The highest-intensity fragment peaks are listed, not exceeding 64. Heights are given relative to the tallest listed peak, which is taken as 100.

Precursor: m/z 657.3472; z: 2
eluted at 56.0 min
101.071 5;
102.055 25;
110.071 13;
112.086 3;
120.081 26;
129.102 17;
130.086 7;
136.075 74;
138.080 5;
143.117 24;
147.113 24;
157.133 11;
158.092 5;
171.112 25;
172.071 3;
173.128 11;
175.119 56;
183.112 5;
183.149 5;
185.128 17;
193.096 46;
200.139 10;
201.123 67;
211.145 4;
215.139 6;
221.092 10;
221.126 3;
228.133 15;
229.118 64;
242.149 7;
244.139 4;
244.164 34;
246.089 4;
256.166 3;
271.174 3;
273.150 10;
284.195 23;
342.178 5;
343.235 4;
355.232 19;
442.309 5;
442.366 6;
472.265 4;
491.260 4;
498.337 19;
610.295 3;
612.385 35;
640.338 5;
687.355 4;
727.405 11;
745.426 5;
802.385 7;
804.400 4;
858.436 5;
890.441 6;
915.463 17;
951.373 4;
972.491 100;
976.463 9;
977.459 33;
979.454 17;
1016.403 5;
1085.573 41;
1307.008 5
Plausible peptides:
* VEIGGMDNPIIR (0.99)
Theoretical neutral mass: 1312.6809 Da | Mass error: -0.8 ppm | Cleavages seen: 8 of 11 | From protein: CRISPR system Cms endoribonuclease Csm3 (HMPREF9195_00771, A0AA87NRD5) | Protein positions: 28-39 | Observed mass: 1312.680 Da
Fragment assignments: y(9) 972.491, a(2) 201.123, b(2) 229.118, y(1) 175.119, y(10) 1085.573, y(5) 612.385, immonium E 102.055, y(4) 498.337, y(8) 915.463, int IGG 228.133, y(6) 727.405, y(7) 858.436, y(1)-NH3 158.092, int GGM 246.089, y(2)-NH3 271.174, immonium R-NH3 112.086

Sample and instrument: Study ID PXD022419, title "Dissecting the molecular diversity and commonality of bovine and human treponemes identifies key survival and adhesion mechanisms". Experimental condition: material: cell pellet. The protein sample was treated with trypsin for digestion. The instrument was Q Exactive.